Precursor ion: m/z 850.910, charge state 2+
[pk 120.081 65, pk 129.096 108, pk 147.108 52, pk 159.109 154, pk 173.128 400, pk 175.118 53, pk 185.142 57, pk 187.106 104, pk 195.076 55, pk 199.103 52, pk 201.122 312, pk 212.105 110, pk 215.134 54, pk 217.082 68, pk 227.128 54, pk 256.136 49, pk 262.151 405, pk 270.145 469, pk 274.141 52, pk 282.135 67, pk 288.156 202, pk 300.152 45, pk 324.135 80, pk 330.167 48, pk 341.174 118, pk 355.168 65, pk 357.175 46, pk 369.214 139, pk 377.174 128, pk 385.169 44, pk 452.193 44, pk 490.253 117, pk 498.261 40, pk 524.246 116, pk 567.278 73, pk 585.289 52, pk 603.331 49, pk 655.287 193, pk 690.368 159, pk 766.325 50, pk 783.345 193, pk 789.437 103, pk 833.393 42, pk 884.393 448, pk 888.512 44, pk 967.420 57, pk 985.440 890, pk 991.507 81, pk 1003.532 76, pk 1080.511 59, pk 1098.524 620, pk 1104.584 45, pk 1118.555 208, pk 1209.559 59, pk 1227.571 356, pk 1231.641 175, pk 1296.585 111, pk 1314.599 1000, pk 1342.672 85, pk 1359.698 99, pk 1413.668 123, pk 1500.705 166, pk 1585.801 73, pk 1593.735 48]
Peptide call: SLSVSELTTQMFDSR (prob. 99%)
PTMs: none
Elemental formula: C71H117N19O27S
Explained intensity: 70%
Bonds covered: 13 of 14
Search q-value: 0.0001
Matched peaks:
[pk 120.081 65 = F immonium, pk 129.096 108 = ?, pk 147.108 52 = ?, pk 159.109 154 = ?, pk 173.128 400 = a2, pk 175.118 53 = y1, pk 185.142 57 = ?, pk 187.106 104 = ?, pk 195.076 55 = ?, pk 199.103 52 = ?, pk 201.122 312 = b2, pk 212.105 110 = ?, pk 215.134 54 = ?, pk 217.082 68 = internal-SE, pk 227.128 54 = ?, pk 256.136 49 = ?, pk 262.151 405 = y2, pk 270.145 469 = b3-H2O, pk 274.141 52 = internal-SVS, pk 282.135 67 = ?, pk 288.156 202 = b3, pk 300.152 45 = ?, pk 324.135 80 = ?, pk 330.167 48 = internal-SEL, pk 341.174 118 = ?, pk 355.168 65 = ?, pk 357.175 46 = ?, pk 369.214 139 = b4-H2O, pk 377.174 128 = y3, pk 385.169 44 = ?, pk 452.193 44 = ?, pk 490.253 117 = ?, pk 498.261 40 = ?, pk 524.246 116 = y4, pk 567.278 73 = ?, pk 585.289 52 = b6-H2O, pk 603.331 49 = ?, pk 655.287 193 = y5, pk 690.368 159 = ?, pk 766.325 50 = y6-NH3, pk 783.345 193 = y6, pk 789.437 103 = ?, pk 833.393 42 = ?, pk 884.393 448 = y7, pk 888.512 44 = ?, pk 967.420 57 = ?, pk 985.440 890 = y8, pk 991.507 81 = ?, pk 1003.532 76 = ?, pk 1080.511 59 = y9-H2O, pk 1098.524 620 = y9, pk 1104.584 45 = ?, pk 1118.555 208 = ?, pk 1209.559 59 = y10-H2O, pk 1227.571 356 = y10, pk 1231.641 175 = ?, pk 1296.585 111 = y11-H2O, pk 1314.599 1000 = y11, pk 1342.672 85 = ?, pk 1359.698 99 = ?, pk 1413.668 123 = y12, pk 1500.705 166 = y13, pk 1585.801 73 = ?, pk 1593.735 48 = ?]

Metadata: Proteins were subjected to digestion with trypsin.